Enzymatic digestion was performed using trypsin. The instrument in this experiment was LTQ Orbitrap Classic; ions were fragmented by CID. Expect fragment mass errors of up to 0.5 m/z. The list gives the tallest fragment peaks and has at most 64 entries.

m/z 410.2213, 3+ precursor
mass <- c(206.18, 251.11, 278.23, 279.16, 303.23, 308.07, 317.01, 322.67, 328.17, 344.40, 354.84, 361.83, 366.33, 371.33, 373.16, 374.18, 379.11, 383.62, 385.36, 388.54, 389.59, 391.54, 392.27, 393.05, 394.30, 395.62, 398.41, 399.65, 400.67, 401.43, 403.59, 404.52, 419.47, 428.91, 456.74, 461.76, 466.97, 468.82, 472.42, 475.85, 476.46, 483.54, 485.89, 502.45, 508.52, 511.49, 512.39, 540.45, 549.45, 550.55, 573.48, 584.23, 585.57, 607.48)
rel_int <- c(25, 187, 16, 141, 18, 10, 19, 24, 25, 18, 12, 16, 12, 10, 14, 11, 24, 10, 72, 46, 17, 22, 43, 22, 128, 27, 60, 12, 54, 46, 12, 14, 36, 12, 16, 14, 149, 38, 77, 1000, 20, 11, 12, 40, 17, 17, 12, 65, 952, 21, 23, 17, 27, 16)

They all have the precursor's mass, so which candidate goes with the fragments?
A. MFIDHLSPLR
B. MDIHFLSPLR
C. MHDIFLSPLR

A, MFIDHLSPLR. Matches (b and y ions) = 11 for A, 7 for B and 7 for C.

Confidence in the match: 99%
Interpreted peaks: 475.85 (y_8^2+); 549.45 (y_9^2+); 251.11 (a_2); 466.97 (y_8-18^2+); 279.16 (b_2); 472.42 (y_4); 385.36 (y_3); 392.27 (b_3); 419.47 (y_7^2+); 585.57 (y_5)